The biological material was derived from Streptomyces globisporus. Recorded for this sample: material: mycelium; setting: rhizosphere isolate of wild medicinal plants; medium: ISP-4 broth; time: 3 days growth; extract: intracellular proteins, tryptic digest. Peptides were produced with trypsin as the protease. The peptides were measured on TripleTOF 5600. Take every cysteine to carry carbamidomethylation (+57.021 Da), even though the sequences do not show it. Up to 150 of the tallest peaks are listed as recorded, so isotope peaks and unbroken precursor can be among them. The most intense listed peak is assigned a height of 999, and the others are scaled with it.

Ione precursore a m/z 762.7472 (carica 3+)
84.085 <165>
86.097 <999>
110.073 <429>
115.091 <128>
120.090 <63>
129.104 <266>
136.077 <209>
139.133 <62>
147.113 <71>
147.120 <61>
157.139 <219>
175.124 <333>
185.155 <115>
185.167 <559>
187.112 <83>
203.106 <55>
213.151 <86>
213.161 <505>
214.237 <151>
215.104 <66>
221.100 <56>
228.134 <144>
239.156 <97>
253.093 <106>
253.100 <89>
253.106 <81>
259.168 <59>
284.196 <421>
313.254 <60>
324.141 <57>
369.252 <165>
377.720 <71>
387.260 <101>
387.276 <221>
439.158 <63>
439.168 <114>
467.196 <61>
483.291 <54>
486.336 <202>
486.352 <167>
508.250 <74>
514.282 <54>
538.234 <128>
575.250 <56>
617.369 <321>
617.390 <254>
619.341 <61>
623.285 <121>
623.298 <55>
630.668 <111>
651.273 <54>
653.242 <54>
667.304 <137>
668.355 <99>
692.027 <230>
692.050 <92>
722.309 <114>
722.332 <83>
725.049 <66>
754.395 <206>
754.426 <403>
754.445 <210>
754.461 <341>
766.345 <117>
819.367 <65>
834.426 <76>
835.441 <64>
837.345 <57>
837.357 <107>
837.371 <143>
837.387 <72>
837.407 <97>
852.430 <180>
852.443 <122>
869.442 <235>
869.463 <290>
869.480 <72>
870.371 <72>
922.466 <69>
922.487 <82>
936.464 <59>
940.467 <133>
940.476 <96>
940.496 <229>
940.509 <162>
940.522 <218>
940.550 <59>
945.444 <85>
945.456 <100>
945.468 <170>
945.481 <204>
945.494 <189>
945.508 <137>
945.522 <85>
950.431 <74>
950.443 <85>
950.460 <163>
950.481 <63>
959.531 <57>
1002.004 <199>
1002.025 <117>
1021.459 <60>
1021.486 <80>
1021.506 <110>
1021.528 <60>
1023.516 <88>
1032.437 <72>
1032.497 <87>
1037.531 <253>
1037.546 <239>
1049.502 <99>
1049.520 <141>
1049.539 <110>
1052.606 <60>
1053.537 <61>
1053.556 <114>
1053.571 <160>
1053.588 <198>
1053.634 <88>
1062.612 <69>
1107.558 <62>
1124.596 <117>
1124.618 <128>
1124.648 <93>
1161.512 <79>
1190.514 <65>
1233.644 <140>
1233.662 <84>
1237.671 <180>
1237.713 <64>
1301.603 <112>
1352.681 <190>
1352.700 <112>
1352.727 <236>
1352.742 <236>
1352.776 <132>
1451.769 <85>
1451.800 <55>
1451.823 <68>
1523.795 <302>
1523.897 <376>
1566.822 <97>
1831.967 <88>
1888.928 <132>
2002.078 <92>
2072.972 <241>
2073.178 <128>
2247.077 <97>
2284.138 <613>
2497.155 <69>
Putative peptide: IVAIGEHDVDLALADHMVVLR
Confidence: 99%
Modified residues: none
Elemental formula: C101H168N28O30S
Theoretical neutral mass: 2285.2202 Da
Explained intensity: 33%
Cleavages seen: 17 of 20
Measured neutral mass: 2285.220 Da
Order not fixed by the main ion series: G5-E6, V19-R21
Fragment assignments: 86.097 is immonium L/I, 110.073 is immonium H, 185.167 is a(2), 213.161 is b(2), 284.196 is b(3), 369.252 is int LALA, 377.720 is y(6) 2+, 387.276 is y(3), 439.158 is int GEHD, 486.336 is y(4), 617.390 is y(5), 668.355 is y(12)-NH3 2+, 692.027 is y(19) 3+, 725.049 is y(20) 3+, 754.445 is y(6), 835.441 is b(8), 852.443 is y(15) 2+, 869.463 is y(7), 922.487 is y(8)-H2O, 936.464 is y(17)-H2O 2+, 940.509 is y(8), 945.481 is y(17) 2+, 950.481 is b(18) 2+, 1002.025 is y(18) 2+, 1021.528 is a(10), 1037.546 is y(19) 2+, 1049.520 is b(10), 1053.588 is y(9), 1124.618 is y(10), 1233.644 is b(12), 1237.713 is y(11), 1352.742 is y(12), 1451.800 is y(13), 1566.822 is y(14)